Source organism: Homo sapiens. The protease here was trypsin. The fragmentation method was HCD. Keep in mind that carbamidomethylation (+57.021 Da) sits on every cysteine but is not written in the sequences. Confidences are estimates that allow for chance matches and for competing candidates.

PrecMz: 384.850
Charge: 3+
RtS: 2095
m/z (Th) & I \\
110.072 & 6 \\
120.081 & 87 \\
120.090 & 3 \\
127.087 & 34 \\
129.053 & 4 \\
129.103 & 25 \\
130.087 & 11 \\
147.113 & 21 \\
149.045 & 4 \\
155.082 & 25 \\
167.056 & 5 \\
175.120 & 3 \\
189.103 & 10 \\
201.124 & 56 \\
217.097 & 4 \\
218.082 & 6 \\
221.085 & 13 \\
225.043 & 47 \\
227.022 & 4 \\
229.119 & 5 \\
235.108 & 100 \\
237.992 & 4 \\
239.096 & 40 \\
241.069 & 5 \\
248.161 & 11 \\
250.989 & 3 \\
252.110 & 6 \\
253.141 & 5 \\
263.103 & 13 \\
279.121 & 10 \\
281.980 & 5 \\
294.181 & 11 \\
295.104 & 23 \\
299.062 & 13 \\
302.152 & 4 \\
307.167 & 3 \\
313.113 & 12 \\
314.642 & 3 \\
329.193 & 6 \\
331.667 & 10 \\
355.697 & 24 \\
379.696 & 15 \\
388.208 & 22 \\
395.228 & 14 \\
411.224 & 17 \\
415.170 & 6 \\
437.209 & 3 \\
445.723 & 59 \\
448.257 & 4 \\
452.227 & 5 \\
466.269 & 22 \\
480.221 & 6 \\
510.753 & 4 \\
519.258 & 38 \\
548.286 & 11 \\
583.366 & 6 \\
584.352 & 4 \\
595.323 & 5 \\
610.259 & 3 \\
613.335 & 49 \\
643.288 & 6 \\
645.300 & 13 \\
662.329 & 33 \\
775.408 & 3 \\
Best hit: N(+0.98)FDINHYTK
Chance of being right: 99%
Runners-up: none in contention
Molecular formula: C52H73N13O17
Explained intensity: 56%
Organism: Homo sapiens
Neutral mass: 1151.528 Da
Residues the ladder does not order: none
Fragment annotation:
- 235.11: a2
- 120.08: imm(F)
- 445.72: y7 2+
- 201.12: internal DI-CO
- 519.26: y8 2+
- 662.33: y5
- 129.10: y1-H2O
- 388.21: y6 2+
- 147.11: y1
- 411.22: y3
- 379.70: y6-NH3 2+
- 263.10: b2
- 645.30: y5-NH3
- 548.29: y4
- 130.09: y1-NH3
- 248.16: y2
- 331.67: y5 2+
- 110.07: imm(H)
- 480.22: internal DINH
- 252.11: internal NH
- 415.17: internal NHY
- 229.12: internal DI
- 437.21: y7-NH3 2+
- 775.41: y6